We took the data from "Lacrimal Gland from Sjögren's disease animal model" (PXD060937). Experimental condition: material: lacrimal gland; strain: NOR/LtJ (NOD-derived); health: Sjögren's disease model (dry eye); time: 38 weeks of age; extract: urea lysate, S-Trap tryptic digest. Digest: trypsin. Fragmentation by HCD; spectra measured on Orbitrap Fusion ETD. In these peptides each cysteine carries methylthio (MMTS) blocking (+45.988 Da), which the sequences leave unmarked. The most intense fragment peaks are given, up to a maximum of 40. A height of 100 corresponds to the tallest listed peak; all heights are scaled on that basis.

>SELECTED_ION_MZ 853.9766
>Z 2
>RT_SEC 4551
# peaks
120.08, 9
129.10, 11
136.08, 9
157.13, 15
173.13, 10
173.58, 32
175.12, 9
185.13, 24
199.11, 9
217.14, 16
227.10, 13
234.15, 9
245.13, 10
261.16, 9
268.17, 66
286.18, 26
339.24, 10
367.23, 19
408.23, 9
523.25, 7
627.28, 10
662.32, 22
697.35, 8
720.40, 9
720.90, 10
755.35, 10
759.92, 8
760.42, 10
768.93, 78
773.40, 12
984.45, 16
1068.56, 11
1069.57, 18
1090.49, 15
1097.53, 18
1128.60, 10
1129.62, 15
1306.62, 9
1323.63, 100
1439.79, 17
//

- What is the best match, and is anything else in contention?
  1. GLPPTLLELHLDFNK [99%]

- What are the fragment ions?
  y2 (261.16), y3 (408.23), y4 (523.25), y6 (773.40), y9 (1128.60), y12 (1439.79), y12++ (720.40), y13++ (768.93), b3 (268.17), y1-H2O (129.10), y13-H2O++ (759.92), y13-NH3++ (760.42), imm. F (120.08), y12++ iso1 (720.90)
Another precursor seems to contribute: ALTVPELTQQMFDSK [z=2] - b2 (185.13), y2 (234.15), b3 (286.18), y5 (627.28), y8 (984.45), y9 (1097.53), y11 (1323.63)